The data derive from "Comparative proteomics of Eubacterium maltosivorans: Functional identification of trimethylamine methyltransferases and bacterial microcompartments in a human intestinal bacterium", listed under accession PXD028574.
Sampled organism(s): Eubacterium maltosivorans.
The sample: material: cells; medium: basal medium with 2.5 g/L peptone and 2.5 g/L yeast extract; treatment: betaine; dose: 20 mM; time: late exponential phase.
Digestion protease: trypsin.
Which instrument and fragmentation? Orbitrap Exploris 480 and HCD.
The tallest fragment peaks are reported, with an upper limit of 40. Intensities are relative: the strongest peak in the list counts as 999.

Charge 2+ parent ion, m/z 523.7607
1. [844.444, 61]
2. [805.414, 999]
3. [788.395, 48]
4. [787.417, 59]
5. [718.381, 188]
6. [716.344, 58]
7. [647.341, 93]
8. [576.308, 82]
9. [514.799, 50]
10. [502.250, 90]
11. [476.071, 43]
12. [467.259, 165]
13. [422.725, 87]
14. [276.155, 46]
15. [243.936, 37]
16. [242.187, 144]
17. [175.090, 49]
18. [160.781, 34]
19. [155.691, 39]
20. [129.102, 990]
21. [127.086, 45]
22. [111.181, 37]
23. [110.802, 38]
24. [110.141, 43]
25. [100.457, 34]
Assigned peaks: 129.10 [y1-H2O], 502.25 [y4], 422.73 [y7 2+], 844.44 [y7], 716.34 [y6], 175.09 [a2], 276.16 [y2]
Best hit: AMKDVPEEK
How sure: strong, 90%
Alternative assignments: nothing close
Mods: none
Calculated monoisotopic mass: 1045.5114 Da
Error: -4.3 ppm
Matched intensity: 39%
From protein: dITP/XTP pyrophosphatase (CPZ25_017590, A0A4P9CD66)
Position in protein: 108-116
Neutral mass: 1045.507 Da